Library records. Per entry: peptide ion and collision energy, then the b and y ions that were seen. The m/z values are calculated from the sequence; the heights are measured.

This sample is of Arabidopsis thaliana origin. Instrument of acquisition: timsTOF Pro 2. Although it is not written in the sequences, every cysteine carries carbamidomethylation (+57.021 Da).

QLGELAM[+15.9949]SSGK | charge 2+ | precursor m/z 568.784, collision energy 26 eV
378.198	999	y4
525.234	659	y5
596.271	947	y6
709.355	799	y7
838.398	348	y8
895.419	651	y9
990.456	792	b10
1008.503	577	y10

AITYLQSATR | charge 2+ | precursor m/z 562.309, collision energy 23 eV
434.236	470	y4
562.294	430	y5
562.324	715	b5
675.378	999	y6
690.382	430	b6
777.414	389	b7
838.442	604	y7
939.489	616	y8

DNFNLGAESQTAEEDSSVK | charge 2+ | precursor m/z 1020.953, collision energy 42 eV
377.146	999	b3
604.273	368	b5
661.294	631	b6
861.374	587	b8
864.395	666	y8
1076.464	377	b10
1177.512	430	b11
1180.533	105	y11
1309.575	666	y12

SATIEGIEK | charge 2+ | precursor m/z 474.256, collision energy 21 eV
446.261	770	y4
575.304	229	y5
688.388	729	y6
789.435	999	y7
860.472	737	y8

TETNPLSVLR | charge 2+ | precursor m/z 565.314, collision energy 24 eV
231.098	169	b2
332.145	314	b3
387.271	476	y3
446.188	221	b4
474.303	184	y4
543.241	117	b5
587.388	246	y5
684.440	852	y6
798.483	317	y7
899.531	999	y8

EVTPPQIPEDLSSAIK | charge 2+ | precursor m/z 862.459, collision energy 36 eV
330.166	272	b3
427.219	627	b4
618.382	349	y6
652.330	609	b6
733.409	698	y7
765.414	721	b7
862.452	319	y8
862.467	999	b8
959.504	674	y9
1072.589	254	y10
1200.647	337	y11
1297.700	426	y12
1394.753	225	y13

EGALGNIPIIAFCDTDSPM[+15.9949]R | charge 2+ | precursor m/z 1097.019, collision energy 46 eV
419.207	686	y3
428.214	671	b5
506.239	470	y4
542.257	999	b6
655.341	813	b7
752.394	544	b8
837.341	939	y7
865.478	581	b9
978.562	343	b10
1049.599	581	b11
1144.440	253	y9
1215.477	268	y10
1328.561	820	y11
1538.698	388	y13
1687.800	515	b16

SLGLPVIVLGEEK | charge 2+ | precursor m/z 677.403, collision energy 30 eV
258.145	531	b3
462.219	456	y4
787.456	637	y7
983.577	999	y9
1153.683	643	y11

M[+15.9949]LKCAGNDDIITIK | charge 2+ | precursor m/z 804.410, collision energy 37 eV
260.197	737	y2
361.245	493	y3
474.329	577	y4
587.413	147	y5
817.467	352	y7
931.509	468	y8
988.531	487	y9
1021.408	224	b9
1059.568	999	y10
1219.599	384	y11

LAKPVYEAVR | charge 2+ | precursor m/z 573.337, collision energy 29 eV
410.276	999	b4
474.267	536	y4
509.345	659	b5
637.330	685	y5
736.399	418	y6
833.452	960	y7
961.547	594	y8

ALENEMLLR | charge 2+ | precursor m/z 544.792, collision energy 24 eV
314.171	777	b3
401.287	836	y3
532.328	882	y4
661.370	660	y5
775.413	532	y6
801.381	298	b7
904.456	999	y7

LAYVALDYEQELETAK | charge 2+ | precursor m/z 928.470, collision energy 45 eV
348.192	500	b3
447.260	796	b4
448.240	250	y4
518.297	999	b5
561.324	444	y5
631.381	490	b6
690.367	980	y6
746.408	823	b7
818.425	555	y7
909.472	537	b8
947.468	555	y8
1110.531	638	y9
1225.558	111	y10
1295.615	731	b11
1338.642	268	y11
1409.679	777	y12

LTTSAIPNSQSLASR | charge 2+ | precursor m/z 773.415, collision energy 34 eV
474.256	808	b5
748.395	999	y7
798.436	723	b8
959.490	691	y9
1072.575	786	y10
1143.612	670	y11

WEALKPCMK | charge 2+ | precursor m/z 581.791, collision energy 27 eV
278.153	478	y2
387.166	266	b3
535.237	207	y4
628.345	367	b5
663.332	345	y5
776.416	202	y6
847.453	999	y7
976.495	303	y8